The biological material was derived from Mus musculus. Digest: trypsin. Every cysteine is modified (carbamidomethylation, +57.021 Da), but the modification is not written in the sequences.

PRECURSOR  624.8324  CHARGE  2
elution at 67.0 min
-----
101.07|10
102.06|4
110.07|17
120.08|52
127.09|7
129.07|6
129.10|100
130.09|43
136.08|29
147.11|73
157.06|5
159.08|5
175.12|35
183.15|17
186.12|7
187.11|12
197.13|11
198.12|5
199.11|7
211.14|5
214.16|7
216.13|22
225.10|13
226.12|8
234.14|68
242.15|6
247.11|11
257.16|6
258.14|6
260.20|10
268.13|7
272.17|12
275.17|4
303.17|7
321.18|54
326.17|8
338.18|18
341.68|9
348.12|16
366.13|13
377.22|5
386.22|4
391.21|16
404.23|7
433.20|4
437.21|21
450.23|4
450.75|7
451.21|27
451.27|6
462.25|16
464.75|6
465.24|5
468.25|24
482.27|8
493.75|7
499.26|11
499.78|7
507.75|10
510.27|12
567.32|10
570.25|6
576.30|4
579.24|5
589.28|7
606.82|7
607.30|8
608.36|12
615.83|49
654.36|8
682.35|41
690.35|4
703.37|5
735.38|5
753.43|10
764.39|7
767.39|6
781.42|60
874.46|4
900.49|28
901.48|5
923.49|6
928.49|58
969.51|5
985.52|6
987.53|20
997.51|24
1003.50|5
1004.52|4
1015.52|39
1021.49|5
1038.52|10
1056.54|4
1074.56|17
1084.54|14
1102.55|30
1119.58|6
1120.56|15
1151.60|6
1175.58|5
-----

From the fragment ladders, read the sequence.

Precursor: m/z 624.8324; charge: 2+; neutral mass: 1247.650 Da.

y series, read from the C-terminus, starting from water plus a proton (19.018):
y1 147.11: +128.09 = K
y2 234.14: +87.03 = S
y3 321.18: +87.04 = S
y4 468.25: +147.07 = F
y5 567.32: +99.07 = V
y7 767.39: +200.07 = maybe A + E; order not shown
y8 923.49: +156.10 = R
y9 1038.52: +115.03 = D
y10 1151.60: +113.08 = L/I
Gap from the last y ion to MH+: 97.06 = P

From the N-terminus, the b series, with one proton (1.007) as its origin:
b2 211.14: +210.13 = maybe L/I + P; order not shown
b3 326.17: +115.03 = D
b4 482.27: +156.10 = R
b6 682.35: +200.08 = maybe A + E; order not shown
b7 781.42: +99.07 = V
b8 928.49: +147.07 = F
b9 1015.52: +87.03 = S
b10 1102.55: +87.03 = S
Mass difference, last b ion to MH+ minus H2O: 128.10 = K

Partial sequence: PLDR<200.08>VFSSK. L = Leu or Ile.

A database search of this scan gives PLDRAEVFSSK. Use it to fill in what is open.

200.08: AE, 200.080 by calculation
The peptide's calculated mass is 1247.651 Da.

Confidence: near certain
Peak identities: 129.10 is y1-H2O, 147.11 is y1, 234.14 is y2, 781.42 is b7, 928.49 is b8, 321.18 is y3, 120.08 is F immonium, 615.83 is prec-H2O^2+, 130.09 is y1-NH3, 682.35 is b6, 1015.52 is b9, 1102.55 is b10, 900.49 is a8, 997.51 is b9-H2O, 468.25 is y4, 216.13 is y2-H2O, 987.53 is a9, 183.15 is a2, 1074.56 is a10, 462.25 is y8^2+, 391.21 is b7^2+, 1084.54 is b10-H2O, 499.26 is b9-H2O^2+, 1038.52 is y9, 753.43 is a7, 567.32 is y5, 341.68 is b6^2+, 326.17 is b3, 482.27 is b4, 654.36 is a6, 764.39 is b7-NH3, 303.17 is y3-H2O, 1151.60 is y10, 923.49 is y8, 464.75 is b8^2+, 767.39 is y7, 211.14 is b2, 1021.49 is y9-NH3, 465.24 is b4-NH3, 450.23 is y4-H2O, 576.30 is y10^2+, 102.06 is E immonium